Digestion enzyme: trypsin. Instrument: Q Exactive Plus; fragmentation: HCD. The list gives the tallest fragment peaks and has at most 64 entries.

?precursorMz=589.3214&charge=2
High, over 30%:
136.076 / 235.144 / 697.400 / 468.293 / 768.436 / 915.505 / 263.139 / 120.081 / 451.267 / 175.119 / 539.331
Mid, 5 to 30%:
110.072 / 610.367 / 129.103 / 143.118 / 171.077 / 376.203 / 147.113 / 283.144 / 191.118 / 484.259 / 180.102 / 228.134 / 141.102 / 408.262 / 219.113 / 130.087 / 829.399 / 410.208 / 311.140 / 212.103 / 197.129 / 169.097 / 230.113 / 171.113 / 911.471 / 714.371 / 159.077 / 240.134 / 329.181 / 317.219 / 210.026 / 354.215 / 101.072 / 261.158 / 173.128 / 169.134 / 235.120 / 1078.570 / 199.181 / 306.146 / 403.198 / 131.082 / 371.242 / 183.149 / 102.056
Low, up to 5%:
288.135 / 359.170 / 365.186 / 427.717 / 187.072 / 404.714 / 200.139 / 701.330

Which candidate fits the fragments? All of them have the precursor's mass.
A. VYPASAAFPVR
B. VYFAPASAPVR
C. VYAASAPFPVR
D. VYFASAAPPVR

Best fit: D

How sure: very strong
Annotation: imm. F = 120.081, internal-AS-28 = 131.082, imm. Y = 136.076, internal-AP-28 = 141.102, internal-AS = 159.077, internal-AP = 169.097, internal-PV-28 = 169.134, y1 = 175.119, internal-FA-28 = 191.118, internal-PV = 197.129, internal-ASA-18 = 212.103, internal-FA = 219.113, internal-ASA = 230.113, a2 = 235.144, internal-AAP = 240.134, b2 = 263.139, internal-YF-28 = 283.144, internal-FAS-18 = 288.135, internal-FAS = 306.146, internal-YF = 311.140, y3-17 = 354.215, y3 = 371.242, b3 = 410.208, y4-17 = 451.267, y4 = 468.293, y5 = 539.331, y6 = 610.367, y7 = 697.400, y8 = 768.436, y9 = 915.505, y10 = 1078.570